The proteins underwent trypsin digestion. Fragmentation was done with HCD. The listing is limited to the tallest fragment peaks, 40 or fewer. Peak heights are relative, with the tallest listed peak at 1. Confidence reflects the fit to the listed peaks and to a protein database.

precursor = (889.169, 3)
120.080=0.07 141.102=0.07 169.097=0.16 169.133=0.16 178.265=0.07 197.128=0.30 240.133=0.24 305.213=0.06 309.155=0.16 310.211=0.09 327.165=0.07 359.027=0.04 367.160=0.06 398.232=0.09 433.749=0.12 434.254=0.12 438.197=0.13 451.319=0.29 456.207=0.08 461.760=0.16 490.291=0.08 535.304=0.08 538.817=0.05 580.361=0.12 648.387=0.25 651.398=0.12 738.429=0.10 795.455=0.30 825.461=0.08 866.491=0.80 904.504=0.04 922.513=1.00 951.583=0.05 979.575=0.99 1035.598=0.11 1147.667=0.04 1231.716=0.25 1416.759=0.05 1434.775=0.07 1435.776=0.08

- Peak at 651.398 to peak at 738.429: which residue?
  For a gap of 87.031, the match is serine (S), with residue mass 87.032.

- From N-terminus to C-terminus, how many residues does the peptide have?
  Peptide length = 20 residues.

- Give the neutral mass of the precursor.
  By the relation M = (m/z − 1.00728) × 3, M is 2664.485 Da.

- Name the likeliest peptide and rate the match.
  (+304.21)-ETLFALPAASEPVIPSSAEK(+304.21) (confident)

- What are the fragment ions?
  451.319,y1
580.361,y2
651.398,y3
738.429,y4
825.461,y5
922.513,y6
461.760,y6 2+
1035.598,y7
1231.716,y9
434.254,b1
535.304,b2
648.387,b3
795.455,b4
866.491,b5
979.575,b6
1147.667,b8
1434.775,b11
904.504,y6-H2O
1416.759,b11-H2O
951.583,a6
141.102,int PA-CO
169.097,int PA
169.133,int PV-CO
197.128,int PV
240.133,int PAA
310.211,int PVI
327.165,int PAAS
456.207,int PAASE
120.080,immonium F
305.213,whole tag
1435.776,b11 13C

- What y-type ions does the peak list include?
  y1, y2, y3, y4, y5, y6, y7 and y9.